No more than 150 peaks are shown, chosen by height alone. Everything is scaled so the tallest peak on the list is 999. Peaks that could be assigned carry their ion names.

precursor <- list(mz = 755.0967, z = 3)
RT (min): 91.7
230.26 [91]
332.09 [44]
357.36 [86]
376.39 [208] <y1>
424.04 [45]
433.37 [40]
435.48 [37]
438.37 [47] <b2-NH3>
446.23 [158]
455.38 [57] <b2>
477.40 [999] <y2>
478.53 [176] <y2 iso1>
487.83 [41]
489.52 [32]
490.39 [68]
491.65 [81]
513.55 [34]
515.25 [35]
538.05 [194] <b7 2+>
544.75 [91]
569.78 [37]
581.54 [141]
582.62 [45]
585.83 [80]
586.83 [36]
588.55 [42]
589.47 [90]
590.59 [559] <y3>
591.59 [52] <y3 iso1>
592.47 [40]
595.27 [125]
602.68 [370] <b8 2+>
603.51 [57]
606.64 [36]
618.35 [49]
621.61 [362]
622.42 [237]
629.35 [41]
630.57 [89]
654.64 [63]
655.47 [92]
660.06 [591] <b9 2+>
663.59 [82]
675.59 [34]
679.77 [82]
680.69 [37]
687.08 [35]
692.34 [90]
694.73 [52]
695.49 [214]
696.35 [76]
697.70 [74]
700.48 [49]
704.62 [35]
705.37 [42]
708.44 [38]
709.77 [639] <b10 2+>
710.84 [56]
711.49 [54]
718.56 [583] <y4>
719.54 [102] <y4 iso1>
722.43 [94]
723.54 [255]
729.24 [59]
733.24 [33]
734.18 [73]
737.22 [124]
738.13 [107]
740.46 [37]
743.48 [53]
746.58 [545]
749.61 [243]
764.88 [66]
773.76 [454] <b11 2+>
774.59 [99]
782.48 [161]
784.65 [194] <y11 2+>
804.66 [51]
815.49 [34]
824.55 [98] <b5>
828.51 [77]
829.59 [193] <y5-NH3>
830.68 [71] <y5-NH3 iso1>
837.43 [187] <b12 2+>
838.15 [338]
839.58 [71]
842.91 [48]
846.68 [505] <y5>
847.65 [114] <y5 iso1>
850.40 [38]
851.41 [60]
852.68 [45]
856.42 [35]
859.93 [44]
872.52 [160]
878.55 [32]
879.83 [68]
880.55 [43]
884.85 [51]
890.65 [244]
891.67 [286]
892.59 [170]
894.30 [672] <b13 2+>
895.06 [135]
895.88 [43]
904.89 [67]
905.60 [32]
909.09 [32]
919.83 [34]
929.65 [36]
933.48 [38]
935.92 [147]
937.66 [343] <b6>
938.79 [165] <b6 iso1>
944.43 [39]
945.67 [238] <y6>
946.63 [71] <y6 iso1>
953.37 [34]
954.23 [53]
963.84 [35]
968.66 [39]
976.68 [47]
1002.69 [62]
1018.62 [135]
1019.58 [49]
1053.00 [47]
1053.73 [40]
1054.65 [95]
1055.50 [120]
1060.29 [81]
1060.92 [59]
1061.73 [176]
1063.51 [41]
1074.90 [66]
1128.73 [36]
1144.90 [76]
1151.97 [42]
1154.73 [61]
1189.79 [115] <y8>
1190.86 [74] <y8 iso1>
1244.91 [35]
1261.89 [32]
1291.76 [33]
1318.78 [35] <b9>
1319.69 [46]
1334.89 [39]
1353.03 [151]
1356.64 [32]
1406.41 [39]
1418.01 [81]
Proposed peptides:
1. [+229.1629]-PQLQQLHEDVQQITK[+229.1629], 0.99
Modified residues: a TMT 6/10/11-plex tag on the N-terminus and a TMT 6/10/11-plex tag on K15
Molecular formula: C94[13C]8H169N25[15N]2O30
Share of listed intensity explained: 45%
Backbone bonds with an ion: 12 of 14
Protein's organism: Mus musculus
Measured neutral mass: 2262.268 Da
Residues whose order the peaks leave open: P1-Q2, L3-Q4

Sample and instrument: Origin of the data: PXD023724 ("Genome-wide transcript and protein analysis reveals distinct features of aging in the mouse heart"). The sample under study is from Mus musculus. Sample conditions: strain: Diversity Outbred; material: heart; mixed in run: 10 mice of ages 6, 12 and 18 months, both sexes. Peptides were generated by digestion with trypsin. The measurements used Orbitrap Fusion as the mass spectrometer and CID for fragmentation. Fragment masses are of low resolution, good to about 0.5 m/z.